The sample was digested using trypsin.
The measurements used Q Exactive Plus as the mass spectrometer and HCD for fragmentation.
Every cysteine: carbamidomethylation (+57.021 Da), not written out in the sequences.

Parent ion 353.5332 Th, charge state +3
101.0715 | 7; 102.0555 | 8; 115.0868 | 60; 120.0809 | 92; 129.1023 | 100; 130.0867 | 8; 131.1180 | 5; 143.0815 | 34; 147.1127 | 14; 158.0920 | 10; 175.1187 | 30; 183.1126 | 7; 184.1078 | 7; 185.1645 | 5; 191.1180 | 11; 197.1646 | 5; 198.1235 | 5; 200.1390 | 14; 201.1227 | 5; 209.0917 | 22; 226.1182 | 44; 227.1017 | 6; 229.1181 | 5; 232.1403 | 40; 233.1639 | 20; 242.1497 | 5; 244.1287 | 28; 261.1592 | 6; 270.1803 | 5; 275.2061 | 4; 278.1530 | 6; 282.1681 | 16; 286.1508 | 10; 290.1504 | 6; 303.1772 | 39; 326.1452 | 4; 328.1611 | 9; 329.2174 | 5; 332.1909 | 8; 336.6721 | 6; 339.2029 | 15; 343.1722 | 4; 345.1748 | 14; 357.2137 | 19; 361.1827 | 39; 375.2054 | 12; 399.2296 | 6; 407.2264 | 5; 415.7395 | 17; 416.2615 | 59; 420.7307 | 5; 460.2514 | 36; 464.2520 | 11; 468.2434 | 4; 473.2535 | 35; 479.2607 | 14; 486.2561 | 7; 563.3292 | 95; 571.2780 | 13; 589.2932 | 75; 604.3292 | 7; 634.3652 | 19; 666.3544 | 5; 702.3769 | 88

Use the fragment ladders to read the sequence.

Precursor m/z = 353.5332, charge = 3+, neutral mass = 1057.578 Da.

Stepping through the y ions from the C-terminus, beginning from water plus a proton (19.018):
y1 175.1187: +156.1009 = R
y2 232.1403: +57.0216 = G
y3 361.1827: +129.0424 = E
y4 460.2514: +99.0687 = V
y5 589.2932: +129.0418 = E
y6 702.3769: +113.0837 = L/I
Interval from the last y ion to the full peptide (MH+): 356.21 = residues left unassigned

We read the b series from the N-terminus, starting from a proton (1.007):
b2 229.1181: +228.1108 = a gap (could be D + L/I, or E + V, or M + P, in either order)
b3 357.2137: +128.0956 = K

What the steps support is <gap 228.1108>KLEVEGR; they leave the rest open. Any L could be I.

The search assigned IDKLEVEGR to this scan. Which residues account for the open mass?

228.1108 = ID (calculated 228.111)
The peptide's calculated mass is 1057.577 Da.

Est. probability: 0.99
Fragment annotation:
mz,ion
175.1187,y1
232.1403,y2
361.1827,y3
460.2514,y4
589.2932,y5
702.3769,y6
415.7395,y7++
473.2535,y8++
229.1181,b2
357.2137,b3
158.0920,y1-NH3
343.1722,y3-H2O
571.2780,y5-H2O
407.2264,y7-NH3++
464.2520,y8-H2O++
339.2029,b3-H2O
201.1227,a2
329.2174,a3
486.2561,internal DKLE
102.0555,Imm-E